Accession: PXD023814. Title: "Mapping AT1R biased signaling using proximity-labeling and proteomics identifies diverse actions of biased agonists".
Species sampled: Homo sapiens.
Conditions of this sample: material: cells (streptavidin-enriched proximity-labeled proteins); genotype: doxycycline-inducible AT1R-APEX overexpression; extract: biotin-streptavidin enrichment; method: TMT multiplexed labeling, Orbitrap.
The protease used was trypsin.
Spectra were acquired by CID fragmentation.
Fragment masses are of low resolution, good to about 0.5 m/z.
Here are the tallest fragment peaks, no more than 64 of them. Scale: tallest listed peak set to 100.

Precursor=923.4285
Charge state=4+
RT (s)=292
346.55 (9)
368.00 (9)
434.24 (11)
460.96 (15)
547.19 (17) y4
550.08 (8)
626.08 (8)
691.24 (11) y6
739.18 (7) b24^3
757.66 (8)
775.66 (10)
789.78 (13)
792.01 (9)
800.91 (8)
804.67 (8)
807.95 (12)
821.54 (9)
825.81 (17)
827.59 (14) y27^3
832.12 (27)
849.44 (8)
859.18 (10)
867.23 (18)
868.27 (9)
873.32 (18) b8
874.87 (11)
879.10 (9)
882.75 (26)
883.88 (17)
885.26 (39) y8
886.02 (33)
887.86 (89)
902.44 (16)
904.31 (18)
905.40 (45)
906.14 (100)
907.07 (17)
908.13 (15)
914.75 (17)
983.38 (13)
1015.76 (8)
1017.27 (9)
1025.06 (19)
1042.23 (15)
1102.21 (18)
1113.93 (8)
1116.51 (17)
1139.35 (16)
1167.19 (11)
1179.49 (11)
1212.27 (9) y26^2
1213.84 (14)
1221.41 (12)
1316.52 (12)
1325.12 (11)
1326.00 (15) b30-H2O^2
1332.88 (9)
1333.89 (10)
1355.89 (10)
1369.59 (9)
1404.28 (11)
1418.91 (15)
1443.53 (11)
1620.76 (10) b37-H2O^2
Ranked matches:
  [TMT6plex]-DGQGTAGGHGSGGGQRPGGGHGSGGGQGPGDGHGSGGGK[TMT6plex] plus a sodium ion in place of a proton (+21.982 Da), site not determined (0.40)
Neutral mass: 3689.685 Da